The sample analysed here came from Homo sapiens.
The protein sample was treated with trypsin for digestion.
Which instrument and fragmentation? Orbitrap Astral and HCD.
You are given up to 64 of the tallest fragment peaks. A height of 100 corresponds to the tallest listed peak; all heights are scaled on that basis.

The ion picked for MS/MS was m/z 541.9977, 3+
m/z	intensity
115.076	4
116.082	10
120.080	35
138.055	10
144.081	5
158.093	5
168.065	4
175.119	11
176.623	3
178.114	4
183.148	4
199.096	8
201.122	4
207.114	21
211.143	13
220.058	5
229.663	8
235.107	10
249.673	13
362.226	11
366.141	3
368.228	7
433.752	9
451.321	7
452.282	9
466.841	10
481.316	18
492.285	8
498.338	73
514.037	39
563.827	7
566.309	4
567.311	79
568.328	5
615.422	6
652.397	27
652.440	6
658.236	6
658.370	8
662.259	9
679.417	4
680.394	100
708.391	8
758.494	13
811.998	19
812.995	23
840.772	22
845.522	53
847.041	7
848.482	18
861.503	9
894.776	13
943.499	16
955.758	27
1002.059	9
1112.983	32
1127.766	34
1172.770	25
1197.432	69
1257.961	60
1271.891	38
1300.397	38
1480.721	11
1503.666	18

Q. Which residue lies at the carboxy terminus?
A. R (arginine).

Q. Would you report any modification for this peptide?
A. Yes. To be listed: a TMTpro tag on the N-terminus.

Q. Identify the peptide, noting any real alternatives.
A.
1) [TMTpro]-FDLVSFIPLLR	very strong

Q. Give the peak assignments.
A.
Imm-F 120.080
y1-NH3 158.093
y1 175.119
y4(2+) 249.673
b1 452.282
y4-NH3 481.316
y4 498.338
b2 567.311
a3 652.397
b3 680.394
y6 758.494
y7 845.522
b5-H2O 848.482